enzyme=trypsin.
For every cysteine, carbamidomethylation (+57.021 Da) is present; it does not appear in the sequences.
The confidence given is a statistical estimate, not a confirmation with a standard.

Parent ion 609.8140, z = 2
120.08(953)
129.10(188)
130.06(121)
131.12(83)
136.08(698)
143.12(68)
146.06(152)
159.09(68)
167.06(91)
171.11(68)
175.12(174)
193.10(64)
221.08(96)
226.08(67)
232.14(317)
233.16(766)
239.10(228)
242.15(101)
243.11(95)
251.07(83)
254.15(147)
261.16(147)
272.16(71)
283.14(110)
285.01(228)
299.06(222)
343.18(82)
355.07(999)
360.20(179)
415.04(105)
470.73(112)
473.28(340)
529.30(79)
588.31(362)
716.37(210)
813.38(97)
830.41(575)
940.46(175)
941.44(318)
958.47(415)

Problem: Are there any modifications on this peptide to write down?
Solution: None to report.

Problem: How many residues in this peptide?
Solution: Number of residues: 10.

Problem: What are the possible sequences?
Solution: FLQNQDLQGR - 0.99

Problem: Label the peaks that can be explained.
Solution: 120.08 Imm-F | 175.12 y1 | 232.14 y2 | 233.16 a2 | 242.15 int(LQ) | 243.11 int(QN) | 261.16 b2 | 343.18 y3-NH3 | 360.20 y3 | 470.73 y8-H2O++ | 473.28 y4 | 588.31 y5 | 716.37 y6 | 813.38 y7-NH3 | 830.41 y7 | 940.46 y8-H2O | 941.44 y8-NH3 | 958.47 y8

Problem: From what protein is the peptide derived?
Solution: Cell envelope biogenesis protein OmpA (GCM10007049_12110, A0A918UMP6, Echinicola pacifica), residues 237 to 246.

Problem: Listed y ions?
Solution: y1, y2, y3, y4, y5, y6, y7 and y8.